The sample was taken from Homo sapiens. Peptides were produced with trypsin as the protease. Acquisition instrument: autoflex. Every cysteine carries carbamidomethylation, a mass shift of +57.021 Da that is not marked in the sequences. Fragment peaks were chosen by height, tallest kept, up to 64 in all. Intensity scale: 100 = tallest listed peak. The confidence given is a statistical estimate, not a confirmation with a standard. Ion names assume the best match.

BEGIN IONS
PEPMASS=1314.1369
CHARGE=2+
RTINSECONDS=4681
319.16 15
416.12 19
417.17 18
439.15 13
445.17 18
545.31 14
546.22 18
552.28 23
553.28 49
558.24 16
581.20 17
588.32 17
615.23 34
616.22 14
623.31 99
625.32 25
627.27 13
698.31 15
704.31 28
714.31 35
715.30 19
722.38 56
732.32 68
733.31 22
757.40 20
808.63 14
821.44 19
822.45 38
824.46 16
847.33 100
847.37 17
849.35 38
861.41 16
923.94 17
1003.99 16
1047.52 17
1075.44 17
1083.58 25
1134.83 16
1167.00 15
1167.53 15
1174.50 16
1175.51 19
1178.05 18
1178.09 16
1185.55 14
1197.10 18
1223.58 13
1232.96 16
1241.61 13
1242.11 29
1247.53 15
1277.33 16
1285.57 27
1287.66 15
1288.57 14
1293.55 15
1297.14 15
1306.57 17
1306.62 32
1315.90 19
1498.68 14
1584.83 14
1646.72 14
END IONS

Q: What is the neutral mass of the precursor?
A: The expression (m/z − 1.00728) × 2 evaluates to 2626.259 Da.

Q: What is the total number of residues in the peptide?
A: It has 24 residues.

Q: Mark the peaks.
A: [(552.28, "y(4)"), (623.31, "y(5) +A"), (722.38, "y(6) +V"), (821.44, "y(7) +V"), (1083.58, "y(9) +YV"), (1242.11, "y(22) 2+"), (445.17, "b(5)"), (546.22, "b(6) +T"), (732.32, "b(8) +SV"), (847.33, "b(9) +D"), (1075.44, "b(11) +PM"), (1174.50, "b(12) +V"), (615.23, "b(7)-H2O"), (616.22, "b(7)-NH3"), (714.31, "b(8)-H2O"), (715.30, "b(8)-NH3"), (1175.51, "b(12) M+1")]

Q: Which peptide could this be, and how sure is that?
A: SGGDQTSVDPMVLEQYVVVANYQK (0.99)

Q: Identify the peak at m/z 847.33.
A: For m/z 847.33, the assignment is b(9): the first 9 residues (SGGDQTSVD), charge 1+.

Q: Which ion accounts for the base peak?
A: mz=847.33; ion=b(9); description=the first 9 residues (SGGDQTSVD), charge 1+

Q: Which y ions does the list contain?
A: y4, y5, y6, y7, y9 and y22.

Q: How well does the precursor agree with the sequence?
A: By calculation the m/z is 1314.1365, which means an error of +0.3 ppm.